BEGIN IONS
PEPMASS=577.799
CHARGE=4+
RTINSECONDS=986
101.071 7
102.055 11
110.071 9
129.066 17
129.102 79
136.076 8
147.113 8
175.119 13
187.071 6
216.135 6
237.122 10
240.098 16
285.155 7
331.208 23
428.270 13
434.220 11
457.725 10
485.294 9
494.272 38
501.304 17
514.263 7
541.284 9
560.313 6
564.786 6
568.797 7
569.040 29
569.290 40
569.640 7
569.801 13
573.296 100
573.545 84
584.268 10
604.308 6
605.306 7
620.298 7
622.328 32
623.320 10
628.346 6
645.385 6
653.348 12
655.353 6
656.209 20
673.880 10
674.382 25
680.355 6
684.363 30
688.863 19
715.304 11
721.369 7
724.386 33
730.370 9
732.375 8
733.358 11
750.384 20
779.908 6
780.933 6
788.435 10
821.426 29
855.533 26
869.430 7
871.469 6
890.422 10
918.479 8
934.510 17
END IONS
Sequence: EQSKEMKAANEKLAQQYGVR (very high)
Modified residues: none; Calculated mass: 2307.1641 Da; Share of listed intensity explained: 57%; Cleavages seen: 15 of 19; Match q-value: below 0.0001; Protein match: Thioredoxin domain (Amuc_0147, B2ULU7); Taxon: Akkermansia muciniphila; Stretches of unproven order: E1-Q2, N10-K12, G18-V19
Annotated peaks: 175.119: y1, 331.208: y3, 494.272: y4, 622.328: y5, 750.384: y6, 821.426: y7, 934.510: y8, 653.348: y11(2+), 688.863: y12(2+), 724.386: y13(2+), 788.435: y14(2+), 569.640: y15(3+), 918.479: y16(2+), 655.353: y17(3+), 684.363: y18(3+), 237.122: b4(2+), 779.908: b14(2+), 605.306: y5-17, 733.358: y6-17, 680.355: y12-17(2+), 240.098: b2-18, 584.268: b5-18, 715.304: b6-18, 457.725: b8-18(2+), 102.055: a1, 573.296: precursor-18(4+), 573.545: precursor-17(4+), 216.135: internal SK, 101.071: imm. Q, 136.076: imm. Y

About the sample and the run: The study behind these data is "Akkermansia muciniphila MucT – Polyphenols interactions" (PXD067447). The sample was taken from Akkermansia muciniphila ATCC BAA-835. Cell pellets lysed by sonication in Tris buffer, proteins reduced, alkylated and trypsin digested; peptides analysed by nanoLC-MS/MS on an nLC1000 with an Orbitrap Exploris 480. Recorded for this sample: strain: MucT (ATCC BAA-835); material: cells; medium: basal medium; treatment: vehicle control; time: 21 h. Digestion was done with trypsin. Fragment spectra were generated by HCD and measured on Orbitrap Exploris 480.